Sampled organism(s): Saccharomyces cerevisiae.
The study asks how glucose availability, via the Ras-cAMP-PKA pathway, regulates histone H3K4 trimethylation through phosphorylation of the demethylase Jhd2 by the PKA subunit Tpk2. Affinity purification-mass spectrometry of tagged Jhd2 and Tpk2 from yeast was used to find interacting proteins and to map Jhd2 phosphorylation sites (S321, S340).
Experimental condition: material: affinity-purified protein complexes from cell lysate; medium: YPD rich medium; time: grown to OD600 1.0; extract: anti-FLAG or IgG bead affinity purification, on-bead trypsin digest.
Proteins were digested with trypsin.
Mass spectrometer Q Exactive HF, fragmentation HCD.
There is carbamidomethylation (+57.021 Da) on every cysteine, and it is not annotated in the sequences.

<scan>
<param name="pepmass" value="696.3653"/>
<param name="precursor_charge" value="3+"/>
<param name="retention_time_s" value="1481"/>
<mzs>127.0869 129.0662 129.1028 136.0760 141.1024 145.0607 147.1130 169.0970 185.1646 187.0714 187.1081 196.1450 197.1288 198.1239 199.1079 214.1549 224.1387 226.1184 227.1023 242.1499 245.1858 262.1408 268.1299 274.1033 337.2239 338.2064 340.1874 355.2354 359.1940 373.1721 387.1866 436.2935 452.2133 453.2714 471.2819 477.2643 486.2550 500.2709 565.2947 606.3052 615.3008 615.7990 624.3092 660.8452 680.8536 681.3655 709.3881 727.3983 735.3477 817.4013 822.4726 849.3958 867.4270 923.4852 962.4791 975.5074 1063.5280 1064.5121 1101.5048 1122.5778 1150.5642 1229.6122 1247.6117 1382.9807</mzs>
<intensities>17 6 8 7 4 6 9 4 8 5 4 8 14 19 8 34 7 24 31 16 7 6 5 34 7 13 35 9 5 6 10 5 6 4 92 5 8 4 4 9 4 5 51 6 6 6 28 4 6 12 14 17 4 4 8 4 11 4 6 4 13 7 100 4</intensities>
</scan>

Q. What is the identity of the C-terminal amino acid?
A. K = lysine.

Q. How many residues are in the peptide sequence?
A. Peptide length = 19 residues.

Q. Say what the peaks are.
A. [(129.1028, "y1-H2O+"), (145.0607, "internal SG"), (147.1130, "y1+"), (187.0714, "internal GE"), (187.1081, "y3-NH3++"), (214.1549, "a2+"), (224.1387, "b2-H2O+"), (242.1499, "b2+"), (262.1408, "y2+"), (274.1033, "internal SGE"), (337.2239, "b3-H2O+"), (338.2064, "b3-NH3+"), (340.1874, "internal EIP"), (355.2354, "b3+"), (373.1721, "internal VSGE"), (387.1866, "internal SGEI"), (436.2935, "b4-H2O+"), (477.2643, "y4+"), (606.3052, "y5+"), (615.3008, "y11-H2O++"), (615.7990, "y11-NH3++"), (624.3092, "y11++"), (680.8536, "y12++"), (709.3881, "b7-H2O+"), (727.3983, "b7+"), (735.3477, "y6+"), (817.4013, "y15++"), (822.4726, "b8-H2O+"), (849.3958, "y7+"), (923.4852, "y17++"), (962.4791, "y8+"), (1063.5280, "y9+"), (1150.5642, "y10+"), (1229.6122, "y11-H2O+"), (1247.6117, "y11+")]

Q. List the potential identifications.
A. QILVSGEIPSTLNEESKDK 99%